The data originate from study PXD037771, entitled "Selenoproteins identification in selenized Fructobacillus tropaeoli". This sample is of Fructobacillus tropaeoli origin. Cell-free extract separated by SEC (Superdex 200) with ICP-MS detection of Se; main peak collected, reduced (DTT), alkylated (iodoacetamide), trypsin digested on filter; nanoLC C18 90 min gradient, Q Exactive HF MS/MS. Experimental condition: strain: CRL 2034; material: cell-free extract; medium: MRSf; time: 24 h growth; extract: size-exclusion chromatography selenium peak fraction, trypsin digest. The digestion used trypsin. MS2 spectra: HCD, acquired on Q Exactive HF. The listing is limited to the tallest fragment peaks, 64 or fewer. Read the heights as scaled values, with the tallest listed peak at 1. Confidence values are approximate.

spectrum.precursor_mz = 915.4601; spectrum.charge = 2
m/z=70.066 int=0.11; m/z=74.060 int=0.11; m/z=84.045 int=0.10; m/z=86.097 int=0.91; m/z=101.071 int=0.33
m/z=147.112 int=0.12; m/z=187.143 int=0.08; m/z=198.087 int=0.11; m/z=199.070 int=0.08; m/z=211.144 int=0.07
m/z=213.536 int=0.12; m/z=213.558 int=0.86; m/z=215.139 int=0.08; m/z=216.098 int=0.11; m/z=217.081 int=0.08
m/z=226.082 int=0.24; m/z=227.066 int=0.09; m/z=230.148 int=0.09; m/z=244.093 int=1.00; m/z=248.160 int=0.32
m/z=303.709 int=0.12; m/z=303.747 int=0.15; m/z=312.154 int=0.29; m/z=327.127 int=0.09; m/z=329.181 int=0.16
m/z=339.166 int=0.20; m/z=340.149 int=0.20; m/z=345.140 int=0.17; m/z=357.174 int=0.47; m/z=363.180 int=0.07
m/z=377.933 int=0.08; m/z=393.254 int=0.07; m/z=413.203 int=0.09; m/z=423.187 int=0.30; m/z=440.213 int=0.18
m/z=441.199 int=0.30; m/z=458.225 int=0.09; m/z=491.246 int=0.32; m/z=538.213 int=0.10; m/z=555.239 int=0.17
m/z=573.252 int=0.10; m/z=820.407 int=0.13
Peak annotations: 147.11 y1; 248.16 y2; 491.25 y5; 820.41 y8; 244.09 b2; 357.17 b3; 458.23 b4; 573.25 b5; 230.15 y2-18; 226.08 b2-18; 227.07 b2-17; 339.17 b3-18; 340.15 b3-17; 440.21 b4-18; 441.20 b4-17; 555.24 b5-18; 101.07 a1; 216.10 a2; 329.18 a3; 187.14 internal IT-28; 199.07 internal TD-18; 211.14 internal PL; 215.14 internal IT; 217.08 internal TD; 327.13 internal TDQ-18; 345.14 internal TDQ; 70.07 imm. P; 74.06 imm. T; 84.05 imm. Q-17; 86.10 imm. L/I
Possible sequences:
1. QDITDQPLVTIDGADTK (99%)
Formula: C77H128N20O31
Error: +0.1 ppm
Backbone bonds with an ion: 8 of 16
Observed mass: 1828.906 Da
Stretches of unproven order: Q1-D2, Q6-V9, T10-D12, G13-D15